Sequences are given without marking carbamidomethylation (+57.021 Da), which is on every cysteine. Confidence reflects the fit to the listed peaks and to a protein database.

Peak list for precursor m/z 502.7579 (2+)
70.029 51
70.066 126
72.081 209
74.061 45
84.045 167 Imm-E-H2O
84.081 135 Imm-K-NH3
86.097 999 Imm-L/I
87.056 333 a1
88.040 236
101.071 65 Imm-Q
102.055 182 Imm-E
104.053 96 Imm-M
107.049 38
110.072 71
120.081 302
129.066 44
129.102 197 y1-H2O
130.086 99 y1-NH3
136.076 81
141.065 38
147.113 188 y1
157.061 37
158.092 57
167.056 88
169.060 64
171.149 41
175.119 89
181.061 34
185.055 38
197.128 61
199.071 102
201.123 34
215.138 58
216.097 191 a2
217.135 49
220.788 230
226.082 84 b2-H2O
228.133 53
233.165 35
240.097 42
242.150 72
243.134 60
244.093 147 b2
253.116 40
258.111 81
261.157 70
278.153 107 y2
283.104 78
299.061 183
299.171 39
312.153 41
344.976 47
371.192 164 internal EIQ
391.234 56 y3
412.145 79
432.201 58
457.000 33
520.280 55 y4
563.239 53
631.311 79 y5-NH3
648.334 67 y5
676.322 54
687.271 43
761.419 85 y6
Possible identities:
1. NEIQEIMK 99%
Modified residues: none | Formula: C42H73N11O15S | Precursor mass error: +0.4 ppm | Intensity explained: 51% | Bonds covered: 6 of 7 | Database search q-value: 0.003 | Protein match: SNF2 helicase, putative (PF3D7_0624600, C6KT82) | Species: Plasmodium falciparum | Precursor neutral mass: 1003.501 Da | Order not shown by the fragments: N1-E2

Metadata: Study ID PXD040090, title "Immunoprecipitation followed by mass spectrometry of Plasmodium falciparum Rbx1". Sample organism: Plasmodium falciparum 3D7. Sample conditions: genotype: episomal PfRbx1-myc expression; treatment: Myc-Trap immunoprecipitation; extract: anti-Myc immunoprecipitate eluate. For digestion, trypsin was used. Instrument = Q Exactive HF; fragmentation = HCD.